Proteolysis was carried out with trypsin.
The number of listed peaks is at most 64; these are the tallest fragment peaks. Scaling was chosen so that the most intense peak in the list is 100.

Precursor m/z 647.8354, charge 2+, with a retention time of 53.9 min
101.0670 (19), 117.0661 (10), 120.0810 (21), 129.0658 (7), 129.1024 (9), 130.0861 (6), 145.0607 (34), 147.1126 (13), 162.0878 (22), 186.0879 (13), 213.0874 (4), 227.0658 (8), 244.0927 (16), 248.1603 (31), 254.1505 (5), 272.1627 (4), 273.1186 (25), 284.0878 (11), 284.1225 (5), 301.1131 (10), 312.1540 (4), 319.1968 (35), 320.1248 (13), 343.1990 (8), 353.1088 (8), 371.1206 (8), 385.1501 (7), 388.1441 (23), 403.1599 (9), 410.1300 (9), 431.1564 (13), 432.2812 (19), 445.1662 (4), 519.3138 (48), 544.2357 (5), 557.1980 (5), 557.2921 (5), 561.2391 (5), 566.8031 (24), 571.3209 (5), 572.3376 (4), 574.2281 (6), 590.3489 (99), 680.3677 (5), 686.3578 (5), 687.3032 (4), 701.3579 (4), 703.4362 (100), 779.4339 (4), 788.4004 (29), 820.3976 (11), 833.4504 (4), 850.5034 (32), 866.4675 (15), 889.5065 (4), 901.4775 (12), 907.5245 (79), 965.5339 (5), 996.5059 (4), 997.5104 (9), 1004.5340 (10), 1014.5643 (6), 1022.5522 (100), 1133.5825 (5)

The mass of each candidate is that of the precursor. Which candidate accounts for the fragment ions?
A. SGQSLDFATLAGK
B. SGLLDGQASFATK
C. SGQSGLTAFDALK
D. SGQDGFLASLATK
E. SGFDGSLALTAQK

Candidate D: SGQDGFLASLATK.

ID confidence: almost certain, 99%
Identified fragments:
- a2, 117.0661
- imm F, 120.0810
- y1-H2O, 129.1024
- y1-NH3, 130.0861
- b2, 145.0607
- y1, 147.1126
- GQ internal, 186.0879
- QD internal, 244.0927
- y2, 248.1603
- LAS-H2O internal, 254.1505
- LAS internal, 272.1627
- b3, 273.1186
- GQD internal, 301.1131
- y3, 319.1968
- DGF internal, 320.1248
- ASLA internal, 343.1990
- b4-NH3, 371.1206
- b4, 388.1441
- y4, 432.2812
- b5, 445.1662
- y5, 519.3138
- y11-H2O^2, 566.8031
- y6-H2O, 572.3376
- b6-H2O, 574.2281
- y6, 590.3489
- b7-H2O, 687.3032
- y7, 703.4362
- y8, 850.5034
- y9-H2O, 889.5065
- y9, 907.5245
- y10-H2O, 1004.5340
- y10, 1022.5522
- y11-NH3, 1133.5825